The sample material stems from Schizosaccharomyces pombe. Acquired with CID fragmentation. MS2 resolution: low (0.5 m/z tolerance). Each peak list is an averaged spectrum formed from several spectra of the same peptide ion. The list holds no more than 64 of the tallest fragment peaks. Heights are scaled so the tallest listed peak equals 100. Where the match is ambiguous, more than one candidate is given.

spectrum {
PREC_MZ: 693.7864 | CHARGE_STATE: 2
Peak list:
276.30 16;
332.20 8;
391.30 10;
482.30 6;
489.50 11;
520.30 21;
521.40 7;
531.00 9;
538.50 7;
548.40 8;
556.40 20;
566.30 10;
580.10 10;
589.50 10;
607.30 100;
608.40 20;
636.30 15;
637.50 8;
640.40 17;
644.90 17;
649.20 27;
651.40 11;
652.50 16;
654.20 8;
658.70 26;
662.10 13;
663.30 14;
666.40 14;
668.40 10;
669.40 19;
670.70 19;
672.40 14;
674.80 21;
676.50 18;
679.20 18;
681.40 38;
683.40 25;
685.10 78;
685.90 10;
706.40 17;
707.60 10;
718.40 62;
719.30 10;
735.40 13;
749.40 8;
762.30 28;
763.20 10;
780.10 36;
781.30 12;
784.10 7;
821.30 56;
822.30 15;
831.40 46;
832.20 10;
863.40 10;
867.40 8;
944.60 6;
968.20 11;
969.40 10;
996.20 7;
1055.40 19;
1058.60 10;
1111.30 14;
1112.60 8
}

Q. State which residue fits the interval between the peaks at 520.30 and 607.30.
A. Peak-to-peak difference 87.00; matches serine (S), residue mass 87.03.

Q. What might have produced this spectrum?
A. SDESFDVSEDTR, 99%

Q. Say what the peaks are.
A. {"276.30": "y2", "391.30": "y3", "520.30": "y4", "607.30": "y5", "706.40": "y6", "821.30": "y7", "1055.40": "y9", "332.20": "b3", "566.30": "b5", "681.40": "b6", "780.10": "b7", "867.40": "b8", "996.20": "b9", "1111.30": "b10", "548.40": "b5-H2O", "663.30": "b6-H2O", "762.30": "b7-H2O", "538.50": "a5", "685.10": "precursor-H2O^2+", "521.40": "y4 13C", "608.40": "y5 13C", "707.60": "y6 13C", "763.20": "b7-H2O 13C", "822.30": "y7 13C"}

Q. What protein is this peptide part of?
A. tRNA (guanine(9)-N1)-methyltransferase (trm10, O14214), residues 279 to 290.

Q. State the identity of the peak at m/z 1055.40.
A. m/z 1055.40 is labelled y9, which refers to the last 9 residues (SFDVSEDTR), charge 1+.